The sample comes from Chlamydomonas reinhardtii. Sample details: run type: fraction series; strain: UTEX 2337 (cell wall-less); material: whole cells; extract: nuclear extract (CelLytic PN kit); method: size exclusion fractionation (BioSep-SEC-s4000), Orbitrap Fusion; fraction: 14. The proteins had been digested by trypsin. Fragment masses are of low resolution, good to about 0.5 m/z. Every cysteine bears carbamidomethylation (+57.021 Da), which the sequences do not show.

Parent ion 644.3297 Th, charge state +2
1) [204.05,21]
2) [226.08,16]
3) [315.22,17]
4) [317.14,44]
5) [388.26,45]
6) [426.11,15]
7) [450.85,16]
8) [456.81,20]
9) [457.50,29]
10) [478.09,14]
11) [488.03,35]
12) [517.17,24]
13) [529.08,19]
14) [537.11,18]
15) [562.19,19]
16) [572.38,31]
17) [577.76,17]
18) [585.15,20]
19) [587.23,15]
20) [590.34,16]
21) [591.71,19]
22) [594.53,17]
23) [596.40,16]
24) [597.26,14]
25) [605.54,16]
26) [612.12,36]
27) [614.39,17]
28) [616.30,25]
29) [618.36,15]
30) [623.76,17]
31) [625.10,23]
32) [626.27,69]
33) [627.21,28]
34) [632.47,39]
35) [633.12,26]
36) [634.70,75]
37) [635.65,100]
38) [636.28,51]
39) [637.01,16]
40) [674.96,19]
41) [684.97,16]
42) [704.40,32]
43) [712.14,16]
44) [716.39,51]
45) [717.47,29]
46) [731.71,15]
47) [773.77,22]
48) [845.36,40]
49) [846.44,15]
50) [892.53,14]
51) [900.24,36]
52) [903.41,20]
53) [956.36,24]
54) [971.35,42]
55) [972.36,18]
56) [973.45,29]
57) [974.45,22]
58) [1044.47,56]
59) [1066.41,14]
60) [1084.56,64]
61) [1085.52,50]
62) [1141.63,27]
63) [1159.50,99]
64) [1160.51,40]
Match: KDAQEAQEALGK (confident)
PTMs: none
Calculated mass: 1286.6466 Da
Error: -1.4 ppm
Share of listed intensity explained: 58%
Bond coverage: 9 of 11
Protein match: Uncharacterized protein (CHLRE_17g720450v5, A0A2K3CQA7)
Protein's organism: Chlamydomonas reinhardtii
Assignments: 204.05 -> y2; 226.08 -> b2-H2O; 315.22 -> b3; 317.14 -> y3; 388.26 -> y4; 426.11 -> b4-NH3; 450.85 -> b8²⁺; 517.17 -> y5; 572.38 -> b5; 626.27 -> b6-NH3; 627.21 -> b6-NH3 13C; 635.65 -> precursor-H2O²⁺; 636.28 -> precursor-NH3²⁺; 716.39 -> y7; 717.47 -> y7 13C; 845.36 -> y8; 846.44 -> y8 13C; 900.24 -> b8; 971.35 -> b9; 972.36 -> b9 13C; 973.45 -> y9; 974.45 -> y9 13C; 1044.47 -> y10; 1066.41 -> b10-H2O; 1084.56 -> b10; 1085.52 -> b10 13C; 1159.50 -> y11; 1160.51 -> y11 13C